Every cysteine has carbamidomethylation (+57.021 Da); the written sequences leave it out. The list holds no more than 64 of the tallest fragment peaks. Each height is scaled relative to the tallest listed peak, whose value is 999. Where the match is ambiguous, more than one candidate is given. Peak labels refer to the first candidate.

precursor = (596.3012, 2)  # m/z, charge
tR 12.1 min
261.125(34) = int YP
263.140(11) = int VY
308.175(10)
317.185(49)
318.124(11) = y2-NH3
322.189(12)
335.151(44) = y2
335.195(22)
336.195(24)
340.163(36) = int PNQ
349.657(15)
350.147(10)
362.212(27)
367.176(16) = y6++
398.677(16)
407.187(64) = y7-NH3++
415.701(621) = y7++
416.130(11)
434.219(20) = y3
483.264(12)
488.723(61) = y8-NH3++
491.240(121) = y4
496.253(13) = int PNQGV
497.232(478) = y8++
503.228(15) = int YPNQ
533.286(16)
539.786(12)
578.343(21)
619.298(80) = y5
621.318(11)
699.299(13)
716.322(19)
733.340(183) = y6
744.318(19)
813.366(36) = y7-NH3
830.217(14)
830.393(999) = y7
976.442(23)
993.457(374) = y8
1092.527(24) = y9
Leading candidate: VVYPNQGVCR - secure, 99%
PTMs: only the fixed ones
Elemental formula: C51H82N16O15S
Theoretical neutral mass: 1190.5866 Da
Matched intensity: 90%
Bond coverage: 8 of 9
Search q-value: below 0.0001
Residues the ladder does not order: C9-R10

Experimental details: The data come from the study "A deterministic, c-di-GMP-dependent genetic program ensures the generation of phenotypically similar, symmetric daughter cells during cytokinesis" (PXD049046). The sample derives from Myxococcus xanthus. Sample details: material: cells; treatment: biotin 100 µM and cephalexin 35 µg/ml; time: 4 h; medium: 1% CTT liquid medium; extract: streptavidin enrichment of biotinylated proteins, on-bead tryptic digest. Proteins were cut into peptides with trypsin. The spectra come from Orbitrap Exploris 480, and fragmentation was by HCD.